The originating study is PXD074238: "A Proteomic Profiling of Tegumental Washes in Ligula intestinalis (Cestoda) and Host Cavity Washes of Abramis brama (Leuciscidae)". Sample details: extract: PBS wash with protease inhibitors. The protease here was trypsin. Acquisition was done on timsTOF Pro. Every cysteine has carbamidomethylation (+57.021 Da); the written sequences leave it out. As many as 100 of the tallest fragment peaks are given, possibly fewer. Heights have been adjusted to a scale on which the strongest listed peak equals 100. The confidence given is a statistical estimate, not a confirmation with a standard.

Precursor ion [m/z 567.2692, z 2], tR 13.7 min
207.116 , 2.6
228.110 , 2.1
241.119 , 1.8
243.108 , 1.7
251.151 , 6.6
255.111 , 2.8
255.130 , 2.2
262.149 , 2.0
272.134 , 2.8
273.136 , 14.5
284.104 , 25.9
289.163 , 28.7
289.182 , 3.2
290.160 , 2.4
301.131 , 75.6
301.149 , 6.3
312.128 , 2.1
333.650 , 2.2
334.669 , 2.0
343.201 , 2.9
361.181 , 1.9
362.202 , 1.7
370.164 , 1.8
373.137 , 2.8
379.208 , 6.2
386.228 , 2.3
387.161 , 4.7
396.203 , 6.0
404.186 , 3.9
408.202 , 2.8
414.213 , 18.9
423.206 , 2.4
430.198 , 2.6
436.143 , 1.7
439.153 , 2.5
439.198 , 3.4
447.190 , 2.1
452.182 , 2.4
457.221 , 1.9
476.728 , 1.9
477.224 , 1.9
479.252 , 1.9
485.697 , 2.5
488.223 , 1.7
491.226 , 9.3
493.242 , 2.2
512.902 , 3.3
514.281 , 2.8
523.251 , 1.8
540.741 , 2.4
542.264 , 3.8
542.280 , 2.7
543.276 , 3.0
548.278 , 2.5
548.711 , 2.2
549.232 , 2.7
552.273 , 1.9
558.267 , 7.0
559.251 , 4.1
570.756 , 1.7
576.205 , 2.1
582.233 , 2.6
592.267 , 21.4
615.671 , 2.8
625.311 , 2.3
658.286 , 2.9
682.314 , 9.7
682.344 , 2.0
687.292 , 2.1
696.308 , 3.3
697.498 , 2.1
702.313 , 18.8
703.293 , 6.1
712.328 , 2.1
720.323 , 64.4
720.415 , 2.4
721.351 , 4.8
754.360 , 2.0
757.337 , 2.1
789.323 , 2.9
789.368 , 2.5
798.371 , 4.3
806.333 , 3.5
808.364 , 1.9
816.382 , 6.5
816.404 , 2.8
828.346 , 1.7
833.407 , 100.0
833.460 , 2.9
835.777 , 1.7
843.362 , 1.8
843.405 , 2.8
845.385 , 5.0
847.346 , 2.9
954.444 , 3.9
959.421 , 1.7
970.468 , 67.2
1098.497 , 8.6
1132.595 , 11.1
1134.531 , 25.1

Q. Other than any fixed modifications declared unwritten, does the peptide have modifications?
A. No reportable modification.

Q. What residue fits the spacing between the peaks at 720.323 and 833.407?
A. The step is 113.084; leucine or isoleucine (L/I) has residue mass 113.084 and matches it.

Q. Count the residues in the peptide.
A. Its length is 9 residues.

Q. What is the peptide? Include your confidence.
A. YHLQTSDNR
Estimated confidence: 99%

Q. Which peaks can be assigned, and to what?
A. y2+ = 289.163 | y3+ = 404.186 | y4+ = 491.226 | y5+ = 592.267 | y6+ = 720.323 | y7+ = 833.407 | y8+ = 970.468 | b2+ = 301.131 | b3+ = 414.213 | b4+ = 542.280 | b7+ = 845.385 | b8+ = 959.421 | y2-NH3+ = 272.134 | y3-NH3+ = 387.161 | y6-H2O+ = 702.313 | y6-NH3+ = 703.293 | y7-NH3+ = 816.382 | y7-H2O++ = 408.202 | y8-H2O++ = 476.728 | y8-NH3++ = 477.224 | b3-H2O+ = 396.203 | b5-H2O+ = 625.311 | b6-H2O+ = 712.328 | b7-NH3+ = 828.346 | a2+ = 273.136 | a4+ = 514.281 | precursor-H2O++ = 558.267 | int(HL) = 251.151 | int(HLQ) = 379.208

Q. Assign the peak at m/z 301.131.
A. m/z 301.131 is due to b2+, that is, the first 2 residues (YH), charge 1+.